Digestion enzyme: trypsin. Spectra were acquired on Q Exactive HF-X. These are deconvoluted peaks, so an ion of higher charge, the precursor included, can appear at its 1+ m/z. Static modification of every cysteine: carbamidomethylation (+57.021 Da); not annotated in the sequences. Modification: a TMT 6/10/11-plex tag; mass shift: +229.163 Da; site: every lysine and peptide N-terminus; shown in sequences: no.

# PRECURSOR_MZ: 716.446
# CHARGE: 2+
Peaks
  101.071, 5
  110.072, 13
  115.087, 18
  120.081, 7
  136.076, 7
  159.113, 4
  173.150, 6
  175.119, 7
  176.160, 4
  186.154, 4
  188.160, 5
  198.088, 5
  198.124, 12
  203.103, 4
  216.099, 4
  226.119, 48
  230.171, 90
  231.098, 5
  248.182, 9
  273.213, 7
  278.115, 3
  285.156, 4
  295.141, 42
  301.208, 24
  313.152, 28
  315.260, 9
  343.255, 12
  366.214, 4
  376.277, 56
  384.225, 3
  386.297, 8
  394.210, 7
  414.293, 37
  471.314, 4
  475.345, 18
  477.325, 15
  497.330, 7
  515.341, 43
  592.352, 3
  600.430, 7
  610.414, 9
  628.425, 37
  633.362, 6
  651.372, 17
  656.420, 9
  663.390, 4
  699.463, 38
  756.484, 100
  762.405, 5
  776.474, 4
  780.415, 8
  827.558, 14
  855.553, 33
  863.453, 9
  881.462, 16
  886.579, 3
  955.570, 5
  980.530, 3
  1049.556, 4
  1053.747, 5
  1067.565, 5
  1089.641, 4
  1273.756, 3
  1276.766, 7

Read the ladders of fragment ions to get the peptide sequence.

With a charge of 2+, the precursor at m/z 716.446 amounts to 1430.877 Da as a neutral molecule.

y series, read from the C-terminus, beginning at water plus a proton (19.018):
y1 376.277: +357.259 = K(+229.16)
y2 477.325: +101.048 = T
y3 592.352: +115.027 = D
y4 663.390: +71.038 = A
y5 776.474: +113.084 = L/I
y 1089.641: +313.167 = an open gap
Step from the final y ion to the whole peptide (MH+): 342.24 = L/I with the terminal +229.16

b ladder, read from the N-terminal end, beginning with a proton (1.007):
b1 343.255: +342.248 = L/I with the terminal +229.16
b2 414.293: +71.038 = A
b4 656.420: +242.127 = perhaps E + L/I (order unknown)
b 955.570: +299.150 = perhaps L/I + W (order unknown)
Delta mass, final b ion to full peptide (MH+ minus water): 458.30 = perhaps K(+229.16) + T (order unknown)

Together the steps give LA<242.127>LADTK, with each open stretch written as its mass. Leu and Ile weigh the same, so both are written L.

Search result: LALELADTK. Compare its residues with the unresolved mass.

LE accounts for the 242.127 gap (calc. 242.127).
The whole peptide comes to 1430.875 Da, against 1430.877 measured.

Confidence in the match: 99%
Ions assigned:
intact tag	230.171
a1	315.260
b1	343.255
y1	376.277
a2	386.297
b2	414.293
y2	477.325
y3	592.352
a4	628.425
b4	656.420
y4	663.390
y5	776.474
b7	955.570
y8	1089.641